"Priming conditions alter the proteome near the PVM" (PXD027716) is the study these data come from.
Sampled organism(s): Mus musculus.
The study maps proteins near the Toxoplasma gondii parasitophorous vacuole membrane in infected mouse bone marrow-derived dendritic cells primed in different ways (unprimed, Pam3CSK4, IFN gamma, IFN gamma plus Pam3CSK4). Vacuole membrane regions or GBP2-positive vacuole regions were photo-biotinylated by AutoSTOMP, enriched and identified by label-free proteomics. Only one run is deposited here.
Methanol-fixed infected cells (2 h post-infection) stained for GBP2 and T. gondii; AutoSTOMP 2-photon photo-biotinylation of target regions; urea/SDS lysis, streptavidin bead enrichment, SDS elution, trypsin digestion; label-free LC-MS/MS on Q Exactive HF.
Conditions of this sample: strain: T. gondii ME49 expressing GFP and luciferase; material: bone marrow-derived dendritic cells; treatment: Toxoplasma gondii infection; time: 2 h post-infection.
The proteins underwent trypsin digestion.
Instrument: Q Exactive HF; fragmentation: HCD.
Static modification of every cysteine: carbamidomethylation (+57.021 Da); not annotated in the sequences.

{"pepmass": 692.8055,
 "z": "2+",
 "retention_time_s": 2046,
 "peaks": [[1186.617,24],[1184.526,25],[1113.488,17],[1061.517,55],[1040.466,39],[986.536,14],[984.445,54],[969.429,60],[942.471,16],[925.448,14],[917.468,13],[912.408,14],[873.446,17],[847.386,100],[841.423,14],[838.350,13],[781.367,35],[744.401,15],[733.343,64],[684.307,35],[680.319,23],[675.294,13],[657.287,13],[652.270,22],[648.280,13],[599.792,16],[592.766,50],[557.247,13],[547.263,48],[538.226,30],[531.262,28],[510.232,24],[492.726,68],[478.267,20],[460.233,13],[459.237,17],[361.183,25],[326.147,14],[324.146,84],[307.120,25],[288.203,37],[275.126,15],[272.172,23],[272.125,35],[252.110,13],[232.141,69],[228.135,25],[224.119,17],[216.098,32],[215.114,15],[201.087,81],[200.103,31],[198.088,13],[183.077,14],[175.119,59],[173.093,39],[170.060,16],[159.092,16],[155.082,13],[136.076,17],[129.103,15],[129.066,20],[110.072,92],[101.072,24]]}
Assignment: AEAEHNWWEGR
Posterior probability: 0.99
Calculated mass: 1383.5956 Da
Error: +0.6 ppm
Share of listed intensity explained: 53%
Cleavages seen: 10 of 10
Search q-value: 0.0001
Organism: Mus musculus
Neutral mass: 1383.596 Da
Residues the ladder does not order: none
Identified fragments:
* 847.39 = y6
* 110.07 = immonium H
* 201.09 = b2
* 232.14 = y2
* 492.73 = y7^2
* 733.34 = y5
* 175.12 = y1
* 984.45 = y7
* 592.77 = y9^2
* 547.26 = y4
* 173.09 = a2
* 272.13 = b3
* 538.23 = b5
* 1184.53 = y9
* 361.18 = y3
* 510.23 = a5
* 652.27 = b6
* 1113.49 = y8
* 159.09 = immonium W
* 215.11 = y2-NH3
* 183.08 = b2-H2O
* 252.11 = int(HN)
* 557.25 = y8^2
* 657.29 = y10^2
* 838.35 = b7
* 648.28 = y10-H2O^2